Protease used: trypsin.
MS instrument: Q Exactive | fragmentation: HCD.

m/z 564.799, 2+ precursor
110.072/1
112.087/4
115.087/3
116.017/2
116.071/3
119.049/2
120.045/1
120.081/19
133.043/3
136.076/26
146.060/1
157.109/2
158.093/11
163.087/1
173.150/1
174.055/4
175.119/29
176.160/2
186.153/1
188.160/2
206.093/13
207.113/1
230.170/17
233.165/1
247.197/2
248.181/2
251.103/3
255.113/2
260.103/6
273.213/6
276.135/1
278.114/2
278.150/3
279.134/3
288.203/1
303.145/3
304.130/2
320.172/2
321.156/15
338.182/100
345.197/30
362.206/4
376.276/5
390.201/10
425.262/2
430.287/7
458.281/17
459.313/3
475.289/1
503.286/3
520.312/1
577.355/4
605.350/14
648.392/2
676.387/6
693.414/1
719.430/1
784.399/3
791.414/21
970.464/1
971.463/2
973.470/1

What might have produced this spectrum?
(+229.16)-DLFADYR (99%)

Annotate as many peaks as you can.
175.119: y1; 338.182: y2; 784.399: y6; 345.197: b1; 458.281: b2; 605.350: b3; 676.387: b4; 791.414: b5; 157.109: y1-H2O; 158.093: y1-NH3; 320.172: y2-H2O; 321.156: y2-NH3; 430.287: a2; 577.355: a3; 648.392: a4; 112.087: imm. R-NH3; 120.081: imm. F; 136.076: imm. Y; 230.170: cleaved tag

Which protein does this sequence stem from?
Schlafen family member 5 (Slfn5, Q8CBA2), residues 391 to 397; it is shared, with other genes numbering 2.

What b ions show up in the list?
b1, b2, b3, b4 and b5.